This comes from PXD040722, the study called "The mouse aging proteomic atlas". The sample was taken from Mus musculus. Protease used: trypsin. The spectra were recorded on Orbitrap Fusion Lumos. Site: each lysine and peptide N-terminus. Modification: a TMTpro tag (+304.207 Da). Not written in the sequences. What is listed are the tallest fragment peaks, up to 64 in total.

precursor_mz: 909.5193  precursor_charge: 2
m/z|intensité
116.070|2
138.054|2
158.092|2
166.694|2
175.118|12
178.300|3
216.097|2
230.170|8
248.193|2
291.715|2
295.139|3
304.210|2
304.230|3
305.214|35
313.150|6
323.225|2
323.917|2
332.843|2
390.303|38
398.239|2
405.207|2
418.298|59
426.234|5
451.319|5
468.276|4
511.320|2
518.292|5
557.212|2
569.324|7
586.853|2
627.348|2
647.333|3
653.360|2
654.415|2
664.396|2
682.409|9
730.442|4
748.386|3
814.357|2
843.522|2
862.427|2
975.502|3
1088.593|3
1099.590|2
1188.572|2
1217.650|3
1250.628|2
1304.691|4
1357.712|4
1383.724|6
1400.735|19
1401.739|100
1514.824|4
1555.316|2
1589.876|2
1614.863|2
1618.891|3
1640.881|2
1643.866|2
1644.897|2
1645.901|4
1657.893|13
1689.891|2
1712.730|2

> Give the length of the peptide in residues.
It has 13 residues.

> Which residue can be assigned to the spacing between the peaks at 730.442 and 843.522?
Measured gap 113.080 versus residue mass 113.084: a match to leucine or isoleucine (L/I).

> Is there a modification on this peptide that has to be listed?
Negative.

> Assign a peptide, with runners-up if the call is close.
  IPSQLLNTELTER	firm

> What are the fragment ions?
b1 418.30; a1 390.30; whole tag 305.21; y12 1400.74; y1 175.12; int. PSQ 313.15; y12-NH3 1383.72; y4 518.29; int. PSQL 426.23; b4 730.44; int. PSQ-H2O 295.14; y5 647.33; y9 1088.59; y8 975.50; y6 748.39; int. PSQLLN 653.36; y7 862.43; b5 843.52; y3 405.21; y1-NH3 158.09

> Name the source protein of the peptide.
Peroxidasin homolog (Pxdn, Q3UQ28), residues 1127 to 1139.

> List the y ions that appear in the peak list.
y1, y3, y4, y5, y6, y7, y8, y9 and y12.

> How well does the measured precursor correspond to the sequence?
The calculated m/z comes out at 909.5182, for an error of +1.2 ppm.